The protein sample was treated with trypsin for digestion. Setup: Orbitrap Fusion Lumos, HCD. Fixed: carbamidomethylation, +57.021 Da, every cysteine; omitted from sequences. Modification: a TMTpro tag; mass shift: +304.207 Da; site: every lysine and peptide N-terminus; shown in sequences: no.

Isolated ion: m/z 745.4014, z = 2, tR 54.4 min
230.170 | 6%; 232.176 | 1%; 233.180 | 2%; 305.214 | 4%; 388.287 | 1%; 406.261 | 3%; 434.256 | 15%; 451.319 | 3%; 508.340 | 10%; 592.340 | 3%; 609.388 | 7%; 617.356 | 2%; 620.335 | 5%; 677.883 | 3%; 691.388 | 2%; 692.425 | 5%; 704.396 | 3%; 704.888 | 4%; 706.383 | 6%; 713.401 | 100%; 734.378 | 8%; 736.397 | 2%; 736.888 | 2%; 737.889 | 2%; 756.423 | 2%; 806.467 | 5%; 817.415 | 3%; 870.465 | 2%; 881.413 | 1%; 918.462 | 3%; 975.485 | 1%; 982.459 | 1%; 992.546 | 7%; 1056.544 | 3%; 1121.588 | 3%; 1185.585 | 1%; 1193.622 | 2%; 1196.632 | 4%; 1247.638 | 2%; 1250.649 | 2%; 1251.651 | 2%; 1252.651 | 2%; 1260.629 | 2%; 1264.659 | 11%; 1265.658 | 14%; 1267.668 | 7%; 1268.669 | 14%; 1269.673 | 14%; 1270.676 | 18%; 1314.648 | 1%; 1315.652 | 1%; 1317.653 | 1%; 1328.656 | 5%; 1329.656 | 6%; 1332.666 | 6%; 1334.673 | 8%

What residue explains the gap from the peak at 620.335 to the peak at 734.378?
The distance between the peaks is 114.043, which fits the residue mass of asparagine (N), 114.043.

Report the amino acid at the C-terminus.
Lysine, K.

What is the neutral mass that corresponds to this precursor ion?
Taking the proton mass 1.00728 off the m/z and then multiplying by 2 gives 1488.788 Da.

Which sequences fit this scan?
EWNM[Oxidation]TGK
Confidence in the match: secure
Other contenders: -

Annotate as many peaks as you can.
whole tag	305.214
a1	406.261
b1	434.256
y1	451.319
y2	508.340
a2	592.340
y3	609.388
b2	620.335
y4-64	692.425
a3	706.383
precursor-64^2	713.401
b3	734.378
precursor-18^2	736.397
precursor-17^2	736.888
y4	756.423
y5-64	806.467
b4-64	817.415
y5	870.465
b4	881.413
b5-64	918.462
b6-64	975.485
b5	982.459
y6-64	992.546
y6	1056.544